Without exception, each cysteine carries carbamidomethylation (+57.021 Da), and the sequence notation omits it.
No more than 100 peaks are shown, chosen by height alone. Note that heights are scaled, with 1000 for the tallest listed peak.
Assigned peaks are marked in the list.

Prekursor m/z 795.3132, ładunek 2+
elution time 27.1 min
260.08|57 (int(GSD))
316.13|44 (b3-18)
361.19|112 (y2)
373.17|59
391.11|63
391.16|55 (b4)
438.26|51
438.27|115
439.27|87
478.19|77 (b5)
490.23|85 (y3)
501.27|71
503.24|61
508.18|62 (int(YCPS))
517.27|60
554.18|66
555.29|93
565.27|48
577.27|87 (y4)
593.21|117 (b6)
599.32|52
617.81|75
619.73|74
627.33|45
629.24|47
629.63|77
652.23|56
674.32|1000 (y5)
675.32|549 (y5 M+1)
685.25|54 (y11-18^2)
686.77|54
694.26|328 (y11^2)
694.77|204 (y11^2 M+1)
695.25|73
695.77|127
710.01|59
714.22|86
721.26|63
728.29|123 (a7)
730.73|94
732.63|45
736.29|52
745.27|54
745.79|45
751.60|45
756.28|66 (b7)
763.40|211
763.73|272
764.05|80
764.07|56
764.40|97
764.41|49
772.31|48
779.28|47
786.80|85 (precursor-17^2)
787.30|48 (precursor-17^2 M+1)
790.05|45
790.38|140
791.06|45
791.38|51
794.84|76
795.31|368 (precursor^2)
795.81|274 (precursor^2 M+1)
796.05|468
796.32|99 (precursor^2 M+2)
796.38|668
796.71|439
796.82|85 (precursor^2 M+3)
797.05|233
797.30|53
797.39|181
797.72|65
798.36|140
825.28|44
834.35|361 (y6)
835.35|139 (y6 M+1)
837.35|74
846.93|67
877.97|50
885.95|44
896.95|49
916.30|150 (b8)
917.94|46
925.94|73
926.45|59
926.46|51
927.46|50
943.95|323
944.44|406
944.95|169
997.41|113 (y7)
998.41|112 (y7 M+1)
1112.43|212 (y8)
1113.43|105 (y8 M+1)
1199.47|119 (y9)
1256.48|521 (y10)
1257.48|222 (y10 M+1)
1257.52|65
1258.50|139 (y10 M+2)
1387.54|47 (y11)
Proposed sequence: TTMGSDYCPSEWR
Match probability: 99%
PTMs: only the fixed ones; Chemical formula: C66H96N18O24S2; Monoisotopic mass: 1588.6286 Da; Cleavages seen: 10 of 12

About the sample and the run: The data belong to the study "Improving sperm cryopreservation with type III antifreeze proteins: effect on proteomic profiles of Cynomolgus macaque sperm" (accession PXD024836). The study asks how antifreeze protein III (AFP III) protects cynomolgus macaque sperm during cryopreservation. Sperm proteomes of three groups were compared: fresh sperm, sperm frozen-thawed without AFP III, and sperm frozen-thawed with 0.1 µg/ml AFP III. Conditions of this sample: organism: Macaca fascicularis; material: sperm. The proteins had been digested by trypsin. Instrument = timsTOF Pro.